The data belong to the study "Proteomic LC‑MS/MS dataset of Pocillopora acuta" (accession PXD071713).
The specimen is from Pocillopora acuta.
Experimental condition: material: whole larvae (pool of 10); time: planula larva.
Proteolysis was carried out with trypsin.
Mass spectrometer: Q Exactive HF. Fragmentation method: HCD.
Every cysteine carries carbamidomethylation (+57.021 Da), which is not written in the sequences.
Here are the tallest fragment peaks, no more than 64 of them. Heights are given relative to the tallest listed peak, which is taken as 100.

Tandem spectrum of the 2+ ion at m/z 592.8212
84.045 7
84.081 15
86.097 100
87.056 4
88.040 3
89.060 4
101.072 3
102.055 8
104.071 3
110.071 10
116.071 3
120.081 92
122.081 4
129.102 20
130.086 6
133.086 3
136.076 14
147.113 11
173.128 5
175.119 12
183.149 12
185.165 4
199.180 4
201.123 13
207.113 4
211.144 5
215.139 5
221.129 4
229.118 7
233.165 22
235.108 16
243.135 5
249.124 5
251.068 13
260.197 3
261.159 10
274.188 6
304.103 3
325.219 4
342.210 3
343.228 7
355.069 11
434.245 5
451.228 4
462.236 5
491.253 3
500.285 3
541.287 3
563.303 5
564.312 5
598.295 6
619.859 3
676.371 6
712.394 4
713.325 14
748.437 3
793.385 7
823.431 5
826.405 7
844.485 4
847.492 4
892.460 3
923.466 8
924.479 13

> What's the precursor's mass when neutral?
(m/z − 1.00728) × 2 = 1183.628 Da.

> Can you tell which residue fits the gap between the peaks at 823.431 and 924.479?
Spacing 101.048 -> threonine (T), residue mass 101.048.

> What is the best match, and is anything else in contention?
LFTFLEWTK - 0.99

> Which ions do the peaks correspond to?
84.045 = Imm-E-H2O | 84.081 = Imm-K-NH3 | 86.097 = Imm-L/I | 102.055 = Imm-E | 120.081 = Imm-F | 129.102 = y1-H2O | 130.086 = y1-NH3 | 147.113 = y1 | 215.139 = internal LE-CO | 221.129 = internal FT-CO | 233.165 = a2 | 243.135 = internal LE | 249.124 = internal FT | 261.159 = b2 | 434.245 = y3 | 676.371 = y5 | 823.431 = y6 | 924.479 = y7
Likely interfering peptide: DFPIDFFER (2+, m/z 593.28): 175.119 = y1 | 451.228 = y3 | 598.295 = y4 | 713.325 = y5 | 826.405 = y6 | 923.466 = y7